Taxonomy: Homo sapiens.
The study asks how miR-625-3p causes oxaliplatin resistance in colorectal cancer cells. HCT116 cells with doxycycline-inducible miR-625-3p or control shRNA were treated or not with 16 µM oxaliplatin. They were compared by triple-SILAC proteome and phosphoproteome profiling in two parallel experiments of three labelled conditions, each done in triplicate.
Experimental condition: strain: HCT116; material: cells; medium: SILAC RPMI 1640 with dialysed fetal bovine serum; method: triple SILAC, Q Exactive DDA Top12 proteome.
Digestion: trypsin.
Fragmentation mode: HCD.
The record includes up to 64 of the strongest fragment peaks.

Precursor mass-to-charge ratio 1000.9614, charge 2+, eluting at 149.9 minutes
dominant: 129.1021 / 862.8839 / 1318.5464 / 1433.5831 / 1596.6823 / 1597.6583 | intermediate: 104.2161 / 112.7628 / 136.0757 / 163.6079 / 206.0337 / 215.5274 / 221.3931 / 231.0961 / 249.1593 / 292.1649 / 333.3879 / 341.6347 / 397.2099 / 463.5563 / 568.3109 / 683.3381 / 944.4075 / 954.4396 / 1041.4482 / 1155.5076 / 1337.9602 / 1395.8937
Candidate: LYKYDYNSGEELESYK
ID confidence: secure, 99%
Molecular formula: C91H129N19O32 | Share of listed intensity explained: 70% | Bonds covered: 8 of 15
Interpreted peaks: y1-H2O at 129.10, imm(Y) at 136.08, a2 at 249.16, y2-H2O at 292.16, y3 at 397.21, b4 at 568.31, b5 at 683.34, y14²⁺ at 862.88, y15²⁺ at 944.41, y8 at 954.44, y10 at 1155.51, y12 at 1433.58, y13 at 1596.68